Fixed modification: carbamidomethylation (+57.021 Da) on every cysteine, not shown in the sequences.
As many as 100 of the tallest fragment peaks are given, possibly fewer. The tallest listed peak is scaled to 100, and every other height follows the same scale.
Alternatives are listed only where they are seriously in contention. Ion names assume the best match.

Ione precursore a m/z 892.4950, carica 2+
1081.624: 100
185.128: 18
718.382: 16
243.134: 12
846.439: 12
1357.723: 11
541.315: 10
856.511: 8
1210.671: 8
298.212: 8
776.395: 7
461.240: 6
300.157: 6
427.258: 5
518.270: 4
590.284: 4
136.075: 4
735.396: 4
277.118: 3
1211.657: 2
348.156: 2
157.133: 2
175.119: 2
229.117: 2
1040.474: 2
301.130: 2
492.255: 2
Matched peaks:
- 856.511: y8+
- 1081.624: y11+
- 541.315: y11++
- 1210.671: y12+
- 1357.723: y13+
- 185.128: b2+
- 298.212: b3+
- 427.258: b4+
- 157.133: a2+
- 243.134: int LE
- 277.118: int EF
Peptide call: ALLEFEPGAGPLIETVK
Estimated confidence: fairly confident
Other possibilities: none
PTMs: none | Formula: C83H134N18O25 | Calculated mass: 1782.9768 Da | Error: -0.7 ppm | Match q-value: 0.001 | From protein: Dihydromonapterin reductase (folM, Q88E36) | Residues: 203-219 | Neutral mass: 1782.975 Da | Stretches of unproven order: A1-L2, P7-A9, G10-K17

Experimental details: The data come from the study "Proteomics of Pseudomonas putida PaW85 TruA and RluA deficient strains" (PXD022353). The sample was prepared from Pseudomonas putida KT2440. Experimental condition: strain: PaW85 (KT2440 isogenic); material: whole cells; genotype: rluA deletion; medium: M9 glucose + casamino acids; time: mid-log phase. Proteins were cut into peptides with trypsin. Data were collected on LTQ Orbitrap XL.